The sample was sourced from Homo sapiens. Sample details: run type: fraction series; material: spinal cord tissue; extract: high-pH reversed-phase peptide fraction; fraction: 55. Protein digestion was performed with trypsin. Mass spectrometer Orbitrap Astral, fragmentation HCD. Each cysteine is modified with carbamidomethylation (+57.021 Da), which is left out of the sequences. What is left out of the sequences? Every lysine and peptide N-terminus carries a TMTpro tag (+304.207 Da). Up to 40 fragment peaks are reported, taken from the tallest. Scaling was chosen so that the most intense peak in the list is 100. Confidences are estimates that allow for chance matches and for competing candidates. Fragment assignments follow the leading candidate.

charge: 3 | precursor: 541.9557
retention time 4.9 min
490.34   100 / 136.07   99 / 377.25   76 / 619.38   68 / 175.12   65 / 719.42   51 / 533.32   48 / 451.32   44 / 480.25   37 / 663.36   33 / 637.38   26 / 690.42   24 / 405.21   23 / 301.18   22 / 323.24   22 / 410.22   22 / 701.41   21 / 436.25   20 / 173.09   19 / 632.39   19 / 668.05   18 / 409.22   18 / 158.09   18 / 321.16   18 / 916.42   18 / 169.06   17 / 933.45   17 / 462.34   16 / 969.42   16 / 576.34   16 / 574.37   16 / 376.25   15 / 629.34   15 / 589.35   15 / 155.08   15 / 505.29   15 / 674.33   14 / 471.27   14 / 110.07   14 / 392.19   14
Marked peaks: 175.12 y1 +R, 405.21 y3 +TE, 533.32 b2 +LD, 632.39 b3 +V, 719.42 b4 +S, 158.09 y1-NH3, 701.41 b4-H2O
Top hit: LDVSNVATDTER
Conf.: good
Modified residues: only the fixed ones; Precursor error: +1.0 ppm; Explained intensity: 21%; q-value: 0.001; From protein: Lipopolysaccharide-responsive and beige-like anchor protein (LRBA, P50851); Species: Homo sapiens; Neutral mass: 1622.845 Da